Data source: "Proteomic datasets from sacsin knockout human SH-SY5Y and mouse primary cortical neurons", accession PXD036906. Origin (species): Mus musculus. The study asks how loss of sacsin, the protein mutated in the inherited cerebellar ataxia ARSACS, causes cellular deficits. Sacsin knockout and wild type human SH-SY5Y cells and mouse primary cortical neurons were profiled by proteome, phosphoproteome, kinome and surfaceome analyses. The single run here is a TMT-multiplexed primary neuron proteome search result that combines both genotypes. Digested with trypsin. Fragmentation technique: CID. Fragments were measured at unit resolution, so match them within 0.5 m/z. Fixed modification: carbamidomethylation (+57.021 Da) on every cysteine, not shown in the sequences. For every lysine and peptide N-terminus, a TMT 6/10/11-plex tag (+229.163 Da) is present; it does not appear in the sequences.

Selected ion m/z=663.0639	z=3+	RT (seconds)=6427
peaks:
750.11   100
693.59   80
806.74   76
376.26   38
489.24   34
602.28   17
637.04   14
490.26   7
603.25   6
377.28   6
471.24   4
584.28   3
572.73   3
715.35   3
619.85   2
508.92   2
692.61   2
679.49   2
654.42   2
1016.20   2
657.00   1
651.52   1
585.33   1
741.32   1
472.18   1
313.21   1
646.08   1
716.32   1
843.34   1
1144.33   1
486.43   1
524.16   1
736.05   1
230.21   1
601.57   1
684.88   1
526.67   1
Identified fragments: y_1 (376.26); y_1 13C (377.28); y_2-H2O (471.24); y_2-H2O 13C (472.18); y_2 (489.24); y_2 13C (490.26); b_7++ (508.92); b_8++ (572.73); y_3 or b_3 (602.28); y_9++ (619.85); b_9++ (637.04); y_10++ or b_10++ (693.59); y_4 (715.35); y_4 13C (716.32); b_11++ (750.11); b_12++ (806.74)
ID: WADFPGLQQLLLK
Est. probability: 99%
Close rivals: -
Mods: only the fixed ones
Monoisotopic mass: 1986.1708 Da
Precursor error: -0.5 ppm
Cleavages seen: 6 of 12
Source protein: Protein furry homolog (Fry, E9Q8I9)
Position in protein: 2102-2114
Species: Mus musculus
Precursor neutral mass: 1986.170 Da
Order taken from the database: W1-F4, P5-L7